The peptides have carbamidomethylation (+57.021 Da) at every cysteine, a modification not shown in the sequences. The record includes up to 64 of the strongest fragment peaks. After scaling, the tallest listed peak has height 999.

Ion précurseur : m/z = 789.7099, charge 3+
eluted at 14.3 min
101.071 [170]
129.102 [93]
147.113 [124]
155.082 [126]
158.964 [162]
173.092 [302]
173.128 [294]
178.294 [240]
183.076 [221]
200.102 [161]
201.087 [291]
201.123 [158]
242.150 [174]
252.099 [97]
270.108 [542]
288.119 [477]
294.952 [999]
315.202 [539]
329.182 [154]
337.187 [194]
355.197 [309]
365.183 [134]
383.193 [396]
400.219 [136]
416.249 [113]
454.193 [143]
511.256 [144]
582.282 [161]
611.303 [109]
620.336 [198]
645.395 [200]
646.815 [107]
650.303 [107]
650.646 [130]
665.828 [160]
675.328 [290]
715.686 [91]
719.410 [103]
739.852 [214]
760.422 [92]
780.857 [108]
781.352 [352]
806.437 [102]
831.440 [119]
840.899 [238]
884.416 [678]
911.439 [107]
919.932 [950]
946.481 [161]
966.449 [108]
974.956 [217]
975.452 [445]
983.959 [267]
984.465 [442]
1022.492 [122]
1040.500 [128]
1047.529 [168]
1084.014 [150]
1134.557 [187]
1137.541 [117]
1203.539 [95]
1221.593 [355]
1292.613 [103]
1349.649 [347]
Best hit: EASLQASTTEGASSTDADKTTPAK
Confidence: near certain
Other candidates: nothing close
Modified residues: none | Calculated mass: 2366.1085 Da | Matched intensity: 68% | Measured neutral mass: 2366.108 Da | Residues whose order the peaks leave open: E1-A2, D16-A17, K19-T20, P22-A23
Fragment ions: 101.07 -> Q immonium | 129.10 -> y1-18 | 147.11 -> y1 | 173.09 -> a2 | 183.08 -> b2-18 | 200.10 -> internal QA | 201.09 -> b2 | 201.12 -> y2-17 | 242.15 -> internal LQ | 270.11 -> b3-18 | 288.12 -> b3 | 315.20 -> y3 | 329.18 -> internal SLQ | 383.19 -> b4-18 | 400.22 -> internal ASLQ | 416.25 -> y4 | 511.26 -> b5-18 | 582.28 -> b6-18 | 611.30 -> y12^2 | 645.40 -> y6 | 646.82 -> y13^2 | 675.33 -> y14^2 | 739.85 -> y15^2 | 760.42 -> y7 | 840.90 -> y17^2 | 884.42 -> y18^2 | 919.93 -> y19^2 | 946.48 -> y9 | 974.96 -> y20-18^2 | 975.45 -> y20-17^2 | 983.96 -> y20^2 | 984.47 -> y20^2 isotope | 1040.50 -> y21^2 | 1047.53 -> y10 | 1084.01 -> y22^2 | 1134.56 -> y11 | 1221.59 -> y12 | 1292.61 -> y13 | 1349.65 -> y14

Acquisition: Source organism: Xenopus laevis. Recorded for this sample: material: egg extract replicating chromatin; fraction: band 02. Enzymatic digestion was performed using trypsin. Instrument for these spectra: Orbitrap Fusion Lumos.